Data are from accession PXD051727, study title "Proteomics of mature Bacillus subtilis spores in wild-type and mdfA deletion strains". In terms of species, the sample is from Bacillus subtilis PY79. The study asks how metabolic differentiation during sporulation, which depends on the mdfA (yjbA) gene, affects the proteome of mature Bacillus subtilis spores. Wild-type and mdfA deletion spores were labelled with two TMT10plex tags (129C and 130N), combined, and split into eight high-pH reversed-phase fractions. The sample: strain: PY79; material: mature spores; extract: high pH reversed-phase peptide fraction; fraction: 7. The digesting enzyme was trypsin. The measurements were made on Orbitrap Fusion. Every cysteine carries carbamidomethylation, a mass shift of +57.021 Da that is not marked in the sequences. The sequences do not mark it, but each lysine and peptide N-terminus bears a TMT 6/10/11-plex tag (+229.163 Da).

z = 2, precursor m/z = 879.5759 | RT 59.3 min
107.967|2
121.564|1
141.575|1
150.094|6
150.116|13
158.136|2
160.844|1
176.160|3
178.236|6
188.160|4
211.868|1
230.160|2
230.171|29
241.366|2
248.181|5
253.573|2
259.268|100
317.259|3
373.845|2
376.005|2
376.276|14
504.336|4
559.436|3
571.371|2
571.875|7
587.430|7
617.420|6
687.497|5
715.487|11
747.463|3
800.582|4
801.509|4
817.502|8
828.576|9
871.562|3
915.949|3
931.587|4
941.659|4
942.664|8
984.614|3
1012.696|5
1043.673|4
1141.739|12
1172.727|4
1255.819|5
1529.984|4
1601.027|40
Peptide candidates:
1) KQIIAELQK [99%]
Mods: only the fixed ones
Molecular formula: C72[13C]12H147N16[15N]3O20
Calculated mass: 1757.1383 Da
Mass error: -0.6 ppm
Protein: Uncharacterized protein YyaL (yyaL, P37512)
Location: 618-626
Order taken from the database: none
Assigned peaks:
  230.171 intact tag
  376.276 y1
  1141.739 b6
  715.487 b2
  828.576 b3
  817.502 y5
  587.430 b1
  617.420 y3
  1012.696 b5
  687.497 a2
  800.582 a3
  941.659 b4
  504.336 y2
  1043.673 y7
  559.436 a1
  571.371 b6^2